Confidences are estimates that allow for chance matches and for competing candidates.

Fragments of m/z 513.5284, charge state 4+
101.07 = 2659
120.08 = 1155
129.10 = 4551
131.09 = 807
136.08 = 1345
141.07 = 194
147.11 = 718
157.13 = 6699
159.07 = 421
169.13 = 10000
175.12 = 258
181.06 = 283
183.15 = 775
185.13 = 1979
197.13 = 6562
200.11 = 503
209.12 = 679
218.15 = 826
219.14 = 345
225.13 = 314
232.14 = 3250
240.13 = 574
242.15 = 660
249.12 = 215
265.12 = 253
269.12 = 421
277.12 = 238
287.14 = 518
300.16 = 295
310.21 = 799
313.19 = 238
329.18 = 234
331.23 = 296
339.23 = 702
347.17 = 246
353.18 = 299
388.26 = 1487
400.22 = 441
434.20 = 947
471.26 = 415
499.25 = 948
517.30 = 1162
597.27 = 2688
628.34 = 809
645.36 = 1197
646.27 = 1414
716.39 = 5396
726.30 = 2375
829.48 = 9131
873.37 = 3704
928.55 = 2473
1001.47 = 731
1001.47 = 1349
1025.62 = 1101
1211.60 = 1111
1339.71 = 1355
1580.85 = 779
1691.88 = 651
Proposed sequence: ALASQLQKPIKFEYSN(deam)GR 99%
PTMs: deamidation on N16
Monoisotopic mass: 2050.0847 Da
Share of listed intensity explained: 36%
Order taken from the database: A1-Q5, L6-Q7, P9-I10
Annotated peaks:
| m/z | ion |
|---|---|
| 101.07 | immonium Q |
| 120.08 | immonium F |
| 136.08 | immonium Y |
| 157.13 | a2+ |
| 175.12 | y1+ |
| 232.14 | y2+ |
| 269.12 | int ASQ-H2O |
| 287.14 | int ASQ |
| 329.18 | int SQL |
| 347.17 | y3+ |
| 400.22 | int LASQ |
| 434.20 | y4+ |
| 471.26 | b5+ |
| 517.30 | b10-NH3++ |
| 597.27 | y5+ |
| 726.30 | y6+ |
| 873.37 | y7+ |
| 1001.47 | y8+ |
| 1211.60 | y10+ |
| 1339.71 | y11+ |
| 1580.85 | y13+ |
| 1691.88 | y14-NH3+ |

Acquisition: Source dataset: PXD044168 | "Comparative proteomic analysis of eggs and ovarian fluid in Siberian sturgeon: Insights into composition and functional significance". Sample origin: Acipenser baerii. Digestion was done with trypsin. Acquired on Orbitrap Exploris 480.